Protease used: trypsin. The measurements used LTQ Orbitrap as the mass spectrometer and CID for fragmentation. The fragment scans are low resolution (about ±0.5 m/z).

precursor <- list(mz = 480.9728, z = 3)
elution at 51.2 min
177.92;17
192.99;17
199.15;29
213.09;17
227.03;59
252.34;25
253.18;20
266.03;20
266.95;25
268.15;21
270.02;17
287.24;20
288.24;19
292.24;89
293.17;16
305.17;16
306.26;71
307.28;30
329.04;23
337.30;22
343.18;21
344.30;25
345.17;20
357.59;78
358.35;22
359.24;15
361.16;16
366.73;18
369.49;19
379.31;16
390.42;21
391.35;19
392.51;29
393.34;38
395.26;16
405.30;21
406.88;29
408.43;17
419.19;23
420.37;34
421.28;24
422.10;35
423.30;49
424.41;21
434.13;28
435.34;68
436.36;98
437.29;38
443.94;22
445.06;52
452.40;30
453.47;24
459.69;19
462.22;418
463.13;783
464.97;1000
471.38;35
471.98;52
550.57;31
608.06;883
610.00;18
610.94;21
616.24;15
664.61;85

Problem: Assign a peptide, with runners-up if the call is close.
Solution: LIDIGVILTEKVK
Match confidence: 0.95

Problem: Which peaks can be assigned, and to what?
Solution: 464.97 (y8++), 608.06 (y11++), 664.61 (y12++), 199.15 (a2)

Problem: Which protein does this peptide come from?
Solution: ATP-dependent 6-phosphofructokinase (pfk, O15648), residues 346 to 358.

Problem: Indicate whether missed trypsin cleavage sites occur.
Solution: The chain stayed uncut after K11, which makes 1.

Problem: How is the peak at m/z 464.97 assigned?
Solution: Ion: y8++. m/z: 464.97. Corresponds to the last 8 residues (VILTEKVK), charge 2+.